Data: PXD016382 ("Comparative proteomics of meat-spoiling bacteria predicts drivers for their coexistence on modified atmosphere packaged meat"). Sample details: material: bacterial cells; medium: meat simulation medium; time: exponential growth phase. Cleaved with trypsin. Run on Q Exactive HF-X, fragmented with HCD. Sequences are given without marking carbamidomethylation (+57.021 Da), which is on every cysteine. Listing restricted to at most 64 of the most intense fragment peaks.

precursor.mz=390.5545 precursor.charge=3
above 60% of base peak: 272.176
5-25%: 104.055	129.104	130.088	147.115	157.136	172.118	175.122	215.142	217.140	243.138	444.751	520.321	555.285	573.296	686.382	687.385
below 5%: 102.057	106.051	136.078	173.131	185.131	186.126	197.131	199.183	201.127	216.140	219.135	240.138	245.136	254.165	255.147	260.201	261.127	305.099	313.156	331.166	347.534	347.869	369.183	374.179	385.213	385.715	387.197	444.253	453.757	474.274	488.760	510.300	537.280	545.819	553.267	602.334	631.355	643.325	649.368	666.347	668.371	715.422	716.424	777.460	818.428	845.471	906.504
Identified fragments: y1 +K 147.115 | y6 643.325 | y1-NH3 130.088 | y6-H2O++ 313.156 | b5-NH3 510.300 | a2 186.126
Sequence: NVISINTSGHK
Confidence in the match: 0.60
Runners-up: another sequence or form [0.40]
Precursor neutral mass: 1168.642 Da